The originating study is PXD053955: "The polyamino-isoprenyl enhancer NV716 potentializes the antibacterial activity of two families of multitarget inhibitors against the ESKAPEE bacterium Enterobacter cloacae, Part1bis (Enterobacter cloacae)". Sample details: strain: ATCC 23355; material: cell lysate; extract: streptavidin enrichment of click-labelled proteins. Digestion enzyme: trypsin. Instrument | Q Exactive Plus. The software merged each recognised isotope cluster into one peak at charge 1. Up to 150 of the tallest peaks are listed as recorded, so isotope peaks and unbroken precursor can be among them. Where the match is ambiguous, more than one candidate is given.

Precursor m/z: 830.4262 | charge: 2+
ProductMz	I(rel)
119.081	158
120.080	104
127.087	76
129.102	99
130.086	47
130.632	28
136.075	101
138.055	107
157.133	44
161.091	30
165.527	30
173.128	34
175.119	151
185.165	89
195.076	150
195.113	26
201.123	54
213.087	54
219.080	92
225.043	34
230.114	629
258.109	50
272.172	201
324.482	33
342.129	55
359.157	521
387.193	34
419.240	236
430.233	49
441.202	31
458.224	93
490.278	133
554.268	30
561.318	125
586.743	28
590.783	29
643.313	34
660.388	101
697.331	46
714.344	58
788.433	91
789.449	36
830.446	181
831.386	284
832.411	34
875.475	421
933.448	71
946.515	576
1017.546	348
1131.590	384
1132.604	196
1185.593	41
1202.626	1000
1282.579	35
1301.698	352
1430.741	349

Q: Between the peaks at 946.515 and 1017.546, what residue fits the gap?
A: gap=71.031; residue=alanine (A); residue mass=71.037

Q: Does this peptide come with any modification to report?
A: None.

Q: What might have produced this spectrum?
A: {"TQEVANAASQVAAFPR": 0.99}

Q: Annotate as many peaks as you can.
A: {"175.119": "y_1 +R", "272.172": "y_2 +P", "419.240": "y_3 +F", "490.278": "y_4 +A", "561.318": "y_5 +A", "660.388": "y_6 +V", "788.433": "y_7 +Q", "875.475": "y_8 +S", "946.515": "y_9 +A", "1017.546": "y_10 +A", "1131.590": "y_11 +N", "1202.626": "y_12 +A", "1301.698": "y_13 +V", "1430.741": "y_14 +E", "230.114": "b_2 +TQ", "359.157": "b_3 +E", "458.224": "b_4 +V", "643.313": "b_6 +AN", "714.344": "b_7 +A", "1185.593": "y_12-NH3", "213.087": "b_2-NH3", "342.129": "b_3-NH3", "441.202": "b_4-NH3", "430.233": "a_4", "258.109": "internal-QE", "120.080": "immonium F"}

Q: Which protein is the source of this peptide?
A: Cytidylate kinase (cmk, A0A330GGU2), residues 93 to 108.